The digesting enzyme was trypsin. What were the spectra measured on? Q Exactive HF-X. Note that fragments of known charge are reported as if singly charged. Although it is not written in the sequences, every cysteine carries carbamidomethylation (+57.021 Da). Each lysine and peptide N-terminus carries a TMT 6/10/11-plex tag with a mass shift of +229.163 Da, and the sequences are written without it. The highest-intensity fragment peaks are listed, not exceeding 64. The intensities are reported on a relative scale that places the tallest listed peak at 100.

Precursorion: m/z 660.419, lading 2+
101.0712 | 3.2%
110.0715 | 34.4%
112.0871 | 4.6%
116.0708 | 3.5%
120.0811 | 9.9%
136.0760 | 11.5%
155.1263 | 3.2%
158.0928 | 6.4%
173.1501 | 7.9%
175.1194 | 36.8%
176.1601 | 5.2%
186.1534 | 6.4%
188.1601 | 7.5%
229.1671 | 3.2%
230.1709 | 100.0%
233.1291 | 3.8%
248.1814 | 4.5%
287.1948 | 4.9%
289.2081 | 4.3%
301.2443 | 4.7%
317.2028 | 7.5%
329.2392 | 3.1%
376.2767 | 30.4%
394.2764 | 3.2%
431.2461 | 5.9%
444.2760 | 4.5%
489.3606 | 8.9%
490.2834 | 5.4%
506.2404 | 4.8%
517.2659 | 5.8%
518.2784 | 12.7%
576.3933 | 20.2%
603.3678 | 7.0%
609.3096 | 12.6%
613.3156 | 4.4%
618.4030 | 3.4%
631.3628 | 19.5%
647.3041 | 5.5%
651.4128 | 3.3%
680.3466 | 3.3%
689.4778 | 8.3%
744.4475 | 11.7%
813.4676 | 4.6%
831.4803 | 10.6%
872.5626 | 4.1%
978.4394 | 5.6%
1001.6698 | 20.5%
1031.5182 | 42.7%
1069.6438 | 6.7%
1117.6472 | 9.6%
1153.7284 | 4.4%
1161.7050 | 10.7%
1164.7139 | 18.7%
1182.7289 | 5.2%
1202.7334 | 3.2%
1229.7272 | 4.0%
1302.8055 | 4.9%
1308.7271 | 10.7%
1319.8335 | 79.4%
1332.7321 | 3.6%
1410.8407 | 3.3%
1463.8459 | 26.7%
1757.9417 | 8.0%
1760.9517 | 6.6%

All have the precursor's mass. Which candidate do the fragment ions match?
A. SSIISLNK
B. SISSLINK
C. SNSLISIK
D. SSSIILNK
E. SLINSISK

The answer is C. Matched fragment ions of the b and y series: 2 for A, 2 for B, 10 for C, 2 for D and 4 for E.

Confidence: 99%
Identified fragments:
mz,ion
376.2767,y1
489.3606,y2
576.3933,y3
689.4778,y4
317.2028,b1
431.2461,b2
518.2784,b3
631.3628,b4
744.4475,b5
831.4803,b6
872.5626,y6-NH3
813.4676,b6-H2O
289.2081,a1
490.2834,a3
603.3678,a4
651.4128,parent-H2O++
1319.8335,parent
230.1709,tag ion